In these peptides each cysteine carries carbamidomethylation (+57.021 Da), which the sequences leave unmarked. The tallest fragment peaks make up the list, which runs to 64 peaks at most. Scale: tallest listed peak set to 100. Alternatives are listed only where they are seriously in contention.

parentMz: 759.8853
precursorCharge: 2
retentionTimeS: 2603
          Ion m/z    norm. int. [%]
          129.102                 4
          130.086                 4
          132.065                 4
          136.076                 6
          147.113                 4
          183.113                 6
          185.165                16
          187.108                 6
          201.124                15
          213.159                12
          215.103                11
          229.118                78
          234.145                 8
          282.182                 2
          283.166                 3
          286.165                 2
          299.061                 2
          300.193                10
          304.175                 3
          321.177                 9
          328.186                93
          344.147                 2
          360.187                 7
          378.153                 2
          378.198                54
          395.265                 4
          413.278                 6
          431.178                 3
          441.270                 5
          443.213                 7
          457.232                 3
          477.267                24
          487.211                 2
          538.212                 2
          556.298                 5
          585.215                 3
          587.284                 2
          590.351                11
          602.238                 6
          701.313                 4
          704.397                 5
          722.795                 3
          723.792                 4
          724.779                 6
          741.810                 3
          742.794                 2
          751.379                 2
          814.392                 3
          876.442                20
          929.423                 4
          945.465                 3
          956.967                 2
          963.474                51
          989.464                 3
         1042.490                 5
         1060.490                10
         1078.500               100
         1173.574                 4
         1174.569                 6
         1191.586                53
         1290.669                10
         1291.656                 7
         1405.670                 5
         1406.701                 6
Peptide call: IDVLDSDGNLVGSSK - 99%
Mods: none
Formula: C63H107N17O26
Monoisotopic mass: 1517.7573 Da
Error: -0.8 ppm
Explained intensity: 85%
Cleavages seen: 13 of 14
Protein match: Sideroflexin-5 (SFXN5, Q8TD22)
Measured neutral mass: 1517.756 Da
Order taken from the database: D7-G8
Assignments: y1-18 (129.102) | y1-17 (130.086) | y1 (147.113) | int VL-28 (185.165) | int DV-28 (187.108) | a2 (201.124) | int VL (213.159) | int DV (215.103) | b2 (229.118) | y2 (234.145) | a3 (300.193) | y3 (321.177) | b3 (328.186) | y4-18 (360.187) | y4 (378.198) | a4 (413.278) | int LDSD (431.178) | b4 (441.270) | int DVLD (443.213) | y5 (477.267) | b5 (556.298) | y6 (590.351) | y7 (704.397) | precursor-17^2 (751.379) | y9 (876.442) | b9 (929.423) | y10-18 (945.465) | y10 (963.474) | y11-18 (1060.490) | y11 (1078.500) | y12-18 (1173.574) | y12-17 (1174.569) | y12 (1191.586) | y14 (1405.670)

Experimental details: Species: Homo sapiens. Peptide fragmentation: HCD.